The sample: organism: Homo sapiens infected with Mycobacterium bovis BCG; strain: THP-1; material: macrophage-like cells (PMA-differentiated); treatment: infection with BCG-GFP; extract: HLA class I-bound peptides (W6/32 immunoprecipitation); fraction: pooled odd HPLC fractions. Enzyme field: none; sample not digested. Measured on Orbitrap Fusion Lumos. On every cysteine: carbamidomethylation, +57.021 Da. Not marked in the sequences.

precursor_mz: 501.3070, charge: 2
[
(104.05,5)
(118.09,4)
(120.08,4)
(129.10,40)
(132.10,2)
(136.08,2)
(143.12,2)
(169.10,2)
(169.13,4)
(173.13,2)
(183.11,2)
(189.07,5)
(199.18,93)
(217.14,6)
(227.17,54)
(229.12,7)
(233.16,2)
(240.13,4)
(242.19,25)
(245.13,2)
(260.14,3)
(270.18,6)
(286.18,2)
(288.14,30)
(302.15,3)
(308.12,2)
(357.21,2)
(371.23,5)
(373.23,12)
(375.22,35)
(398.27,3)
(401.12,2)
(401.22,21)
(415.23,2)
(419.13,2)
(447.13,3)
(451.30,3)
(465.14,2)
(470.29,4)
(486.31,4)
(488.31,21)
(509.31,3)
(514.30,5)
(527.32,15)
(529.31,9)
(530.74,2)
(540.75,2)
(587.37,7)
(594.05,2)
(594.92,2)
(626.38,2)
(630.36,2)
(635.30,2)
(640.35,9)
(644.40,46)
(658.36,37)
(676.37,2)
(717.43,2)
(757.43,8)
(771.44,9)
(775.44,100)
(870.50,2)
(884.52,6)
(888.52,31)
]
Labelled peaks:
ion	m/z
y1 +V	118.09
y3 +KE	375.22
y4 +L	488.31
y5 +V	587.37
y6 +G	644.40
y7 +M	775.44
y8 +L	888.52
b2 +IL	227.17
b4 +MG	415.23
b5 +V	514.30
b8 +LKE	884.52
y2-H2O	229.12
y3-H2O	357.21
y4-H2O	470.29
y6-H2O	626.38
y7-H2O	757.43
y8-H2O	870.50
a2	199.18
a5	486.31
internal MG	189.07
internal LM-CO	217.14
internal LK	242.19
internal LM	245.13
internal GVL	270.18
internal MGV	288.14
internal LMG	302.15
internal LKE	371.23
internal GVLK	398.27
internal LMGV	401.22
imm M	104.05
Possible identities:
- ILMGVLKEV (0.99)
Molecular formula: C46H84N10O12S | Calculated monoisotopic mass: 1000.5991 Da | Explained intensity: 74% | Cleavages seen: 7 of 8 | Source protein: ATP-dependent RNA helicase DHX15 (DHX15, O43143) | Residues: 271-279 | Order not shown by the fragments: K7-E8